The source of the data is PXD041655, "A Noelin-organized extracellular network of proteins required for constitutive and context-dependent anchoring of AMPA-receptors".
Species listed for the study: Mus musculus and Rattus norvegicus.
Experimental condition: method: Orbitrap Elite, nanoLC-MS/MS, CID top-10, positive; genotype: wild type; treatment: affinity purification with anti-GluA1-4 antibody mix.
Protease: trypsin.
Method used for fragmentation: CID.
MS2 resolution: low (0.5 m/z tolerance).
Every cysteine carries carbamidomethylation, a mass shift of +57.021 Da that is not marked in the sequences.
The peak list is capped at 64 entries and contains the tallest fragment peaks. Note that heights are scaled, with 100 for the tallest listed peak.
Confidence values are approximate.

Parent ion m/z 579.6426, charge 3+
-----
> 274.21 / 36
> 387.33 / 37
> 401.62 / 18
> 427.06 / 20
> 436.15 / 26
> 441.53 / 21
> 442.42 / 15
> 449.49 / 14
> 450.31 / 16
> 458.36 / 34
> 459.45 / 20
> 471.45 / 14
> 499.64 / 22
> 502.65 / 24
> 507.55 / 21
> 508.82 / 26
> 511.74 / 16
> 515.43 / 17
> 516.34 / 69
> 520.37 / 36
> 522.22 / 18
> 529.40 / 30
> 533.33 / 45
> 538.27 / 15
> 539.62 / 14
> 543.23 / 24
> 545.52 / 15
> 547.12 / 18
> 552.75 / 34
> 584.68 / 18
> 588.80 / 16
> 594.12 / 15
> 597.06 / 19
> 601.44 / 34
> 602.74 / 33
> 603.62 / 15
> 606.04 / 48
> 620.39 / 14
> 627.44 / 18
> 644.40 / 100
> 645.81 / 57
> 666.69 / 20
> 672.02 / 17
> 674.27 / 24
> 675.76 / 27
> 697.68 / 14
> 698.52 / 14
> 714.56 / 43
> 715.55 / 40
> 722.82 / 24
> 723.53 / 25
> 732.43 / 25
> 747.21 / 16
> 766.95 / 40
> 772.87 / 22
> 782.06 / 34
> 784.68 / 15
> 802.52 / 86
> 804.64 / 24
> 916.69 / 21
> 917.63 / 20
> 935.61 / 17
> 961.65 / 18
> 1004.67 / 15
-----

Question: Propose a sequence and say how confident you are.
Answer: GFTNLSTTLSAQELVR
Estimated probability: 99%
Could also be: n/a

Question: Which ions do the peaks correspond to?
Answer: y5 at 644.40, y7 at 802.52, y4 at 516.34, b5 at 533.33, y14^2 at 766.95, y3 at 387.33, y2 at 274.21, b15^2 at 782.06, y8^2 at 458.36, y11^2 at 602.74, y9^2 at 508.82, b14-18^2 at 723.53, b14^2 at 732.43, y5-17 at 627.44, b9 at 935.61, b10^2 at 511.74, b6 at 620.39

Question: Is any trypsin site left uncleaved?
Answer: Zero missed sites.